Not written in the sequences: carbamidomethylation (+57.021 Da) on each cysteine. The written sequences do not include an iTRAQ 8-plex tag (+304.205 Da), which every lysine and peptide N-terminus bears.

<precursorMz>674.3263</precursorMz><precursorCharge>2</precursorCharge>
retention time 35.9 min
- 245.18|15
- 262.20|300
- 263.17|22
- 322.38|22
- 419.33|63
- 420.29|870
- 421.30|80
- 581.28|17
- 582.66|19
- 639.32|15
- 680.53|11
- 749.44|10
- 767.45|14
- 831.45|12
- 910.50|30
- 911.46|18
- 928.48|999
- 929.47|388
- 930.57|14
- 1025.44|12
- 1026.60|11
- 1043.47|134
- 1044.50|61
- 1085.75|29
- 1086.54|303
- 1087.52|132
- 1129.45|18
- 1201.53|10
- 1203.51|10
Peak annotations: {"y2 +SR": 262.20, "y8": 928.48, "b1 +D": 420.29, "b4 +PYS": 767.45, "b7 +FGD": 1086.54, "y8-H2O": 910.50, "b4-H2O": 749.44, "b1 isotope": 421.30, "y8 isotope": 929.47, "b7 isotope": 1087.52}
Putative peptide: DPYSFGDSR
Chance of being right: 0.99
Modified residues: only the fixed ones
Formula: C52[13C]7H86N15[15N]O20
Monoisotopic mass: 1346.6409 Da
Error: -2.2 ppm
Neutral mass: 1346.638 Da
Residues the ladder does not order: P2-S4, F5-D7, S8-R9

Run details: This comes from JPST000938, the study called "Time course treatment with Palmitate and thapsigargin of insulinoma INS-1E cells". Sample from Rattus rattus. Sample conditions: material: INS-1E insulinoma cells; strain: INS-1E. Proteins were subjected to digestion with trypsin. Fragmentation was carried out by CID, with LTQ Orbitrap Velos as the instrument. MS2 resolution: low (0.5 m/z tolerance).